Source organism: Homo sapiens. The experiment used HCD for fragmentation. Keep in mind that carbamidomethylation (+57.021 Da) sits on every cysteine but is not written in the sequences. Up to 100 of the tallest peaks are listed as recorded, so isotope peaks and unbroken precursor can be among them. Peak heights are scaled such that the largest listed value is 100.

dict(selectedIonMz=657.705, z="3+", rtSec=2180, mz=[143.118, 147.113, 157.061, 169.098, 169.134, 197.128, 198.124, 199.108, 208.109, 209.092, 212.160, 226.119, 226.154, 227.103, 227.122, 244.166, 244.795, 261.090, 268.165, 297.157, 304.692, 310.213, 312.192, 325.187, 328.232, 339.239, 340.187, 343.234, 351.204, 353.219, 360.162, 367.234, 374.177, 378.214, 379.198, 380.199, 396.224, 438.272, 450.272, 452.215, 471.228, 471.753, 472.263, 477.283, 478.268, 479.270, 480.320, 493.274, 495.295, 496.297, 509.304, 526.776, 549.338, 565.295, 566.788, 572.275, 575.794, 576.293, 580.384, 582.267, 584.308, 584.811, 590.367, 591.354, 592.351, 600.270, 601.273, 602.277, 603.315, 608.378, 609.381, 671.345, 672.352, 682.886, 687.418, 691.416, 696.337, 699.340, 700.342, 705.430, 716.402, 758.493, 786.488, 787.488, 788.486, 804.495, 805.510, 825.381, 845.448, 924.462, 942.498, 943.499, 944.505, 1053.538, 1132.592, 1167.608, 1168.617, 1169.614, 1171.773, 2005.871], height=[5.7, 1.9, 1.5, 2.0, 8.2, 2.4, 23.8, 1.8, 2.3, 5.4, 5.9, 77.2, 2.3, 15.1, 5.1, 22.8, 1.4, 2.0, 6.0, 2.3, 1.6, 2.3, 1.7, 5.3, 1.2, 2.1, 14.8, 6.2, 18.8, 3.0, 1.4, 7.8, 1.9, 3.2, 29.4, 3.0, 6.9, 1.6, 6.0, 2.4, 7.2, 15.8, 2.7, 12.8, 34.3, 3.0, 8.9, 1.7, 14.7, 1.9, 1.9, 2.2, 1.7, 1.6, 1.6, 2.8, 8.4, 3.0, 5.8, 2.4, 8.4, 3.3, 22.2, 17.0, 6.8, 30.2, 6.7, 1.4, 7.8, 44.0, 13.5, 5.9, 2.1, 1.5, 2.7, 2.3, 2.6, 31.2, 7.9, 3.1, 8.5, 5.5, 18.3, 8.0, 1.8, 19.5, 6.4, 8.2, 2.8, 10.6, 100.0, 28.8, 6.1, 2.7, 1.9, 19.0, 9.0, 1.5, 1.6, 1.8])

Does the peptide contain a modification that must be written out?
No, none.

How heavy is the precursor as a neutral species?
It is 1970.093 Da, since (m/z − 1.00728) × 3 gives that value.

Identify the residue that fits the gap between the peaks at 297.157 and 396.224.
gap=99.067; residue=valine (V); residue mass=99.068

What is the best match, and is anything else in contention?
QPAVVLPVPQPEIMEVPK - 99%

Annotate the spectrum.
147.113 y1+ | 169.098 int(PA) | 169.134 int(PV-CO) | 197.128 int(PV) | 198.124 a2+ | 199.108 int(PE-CO) | 208.109 b2-H2O+ | 209.092 b2-NH3+ | 226.119 b2+ | 226.154 y2-H2O+ | 227.103 int(PE) | 227.122 b2+ isotope | 244.166 y2+ | 261.090 int(ME) | 268.165 int(PAV) | 297.157 b3+ | 310.213 int(VLP) | 325.187 int(VPQ) | 340.187 int(PEI) | 343.234 y3+ | 367.234 int(PAVV) | 374.177 int(EIM) | 378.214 b4-H2O+ | 379.198 b4-NH3+ | 380.199 b4-NH3+ isotope | 396.224 b4+ | 452.215 int(PQPE) | 471.228 int(PEIM) | 471.753 y8++ | 477.283 b5-H2O+ | 478.268 b5-NH3+ | 479.270 b5-NH3+ isotope | 480.320 int(PAVVL) | 495.295 b5+ | 496.297 b5+ isotope | 526.776 y9-H2O++ | 565.295 int(PQPEI) | 575.794 y10-NH3++ | 576.293 y10-NH3++ isotope | 580.384 a6+ | 584.308 y10++ | 584.811 y10++ isotope | 590.367 b6-H2O+ | 591.354 b6-NH3+ | 600.270 int(PEIME) | 601.273 int(PEIME) isotope | 602.277 int(PEIME) 2nd isotope | 603.315 y5+ | 608.378 b6+ | 609.381 b6+ isotope | 687.418 b7-H2O+ | 696.337 int(PQPEIM) | 699.340 int(PEIMEV) | 700.342 int(PEIMEV) isotope | 705.430 b7+ | 716.402 y6+ | 786.488 b8-H2O+ | 787.488 b8-H2O+ isotope | 788.486 b8-H2O+ 2nd isotope | 804.495 b8+ | 845.448 y7+ | 942.498 y8+ | 943.499 y8+ isotope | 944.505 y8+ 2nd isotope | 1053.538 y9-NH3+ | 1167.608 y10+ | 1168.617 y10+ isotope | 1169.614 y10+ 2nd isotope

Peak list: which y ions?
y1, y2, y3, y5, y6, y7, y8 and y10.